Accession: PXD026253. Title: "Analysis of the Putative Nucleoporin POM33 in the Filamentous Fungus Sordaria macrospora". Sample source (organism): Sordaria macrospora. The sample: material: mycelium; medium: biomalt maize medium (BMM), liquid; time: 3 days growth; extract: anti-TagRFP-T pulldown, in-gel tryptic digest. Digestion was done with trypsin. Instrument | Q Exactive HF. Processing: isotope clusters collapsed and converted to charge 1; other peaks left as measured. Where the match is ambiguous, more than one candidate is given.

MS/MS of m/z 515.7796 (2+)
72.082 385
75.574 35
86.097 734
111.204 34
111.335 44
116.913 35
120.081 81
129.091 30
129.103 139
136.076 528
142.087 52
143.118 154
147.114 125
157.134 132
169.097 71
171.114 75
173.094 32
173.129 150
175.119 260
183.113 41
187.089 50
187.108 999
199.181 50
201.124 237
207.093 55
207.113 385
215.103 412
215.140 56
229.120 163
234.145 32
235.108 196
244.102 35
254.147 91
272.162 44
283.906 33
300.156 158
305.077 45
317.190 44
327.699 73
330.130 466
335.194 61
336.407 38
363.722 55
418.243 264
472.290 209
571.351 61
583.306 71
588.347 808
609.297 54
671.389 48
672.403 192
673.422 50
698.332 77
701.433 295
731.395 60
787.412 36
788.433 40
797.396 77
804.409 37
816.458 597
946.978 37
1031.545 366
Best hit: DVDLAVTAAR
Assignment confidence: 0.99
Other possibilities: nothing close
Elemental formula: C43H75N13O16
Monoisotopic mass: 1029.5455 Da
Precursor error: -0.8 ppm
Intensity explained: 61%
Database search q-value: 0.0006
Protein match: Aldehyde dehydrogenase (SMACR_08869, A0A8S8ZEQ2)
Organism: Sordaria macrospora
Measured neutral mass: 1029.545 Da
Stretches of unproven order: D1-V2, A5-V6
Assignments:
y(1)+ 175.12
y(3)+ 317.19
y(4)+ 418.24
y(6)+ 588.35
y(7)+ 701.43
y(8)+ 816.46
b(2)+ 215.10
b(3)+ 330.13
a(2)+ 187.11
int(AV-CO) 143.12
int(AV) 171.11
int(TA) 173.09
int(VT-CO) 173.13
int(VT-H2O) 183.11
int(VT) 201.12
int(DL) 229.12
int(AVT) 272.16
int(DLA) 300.16
imm(V) 72.08
imm(L/I) 86.10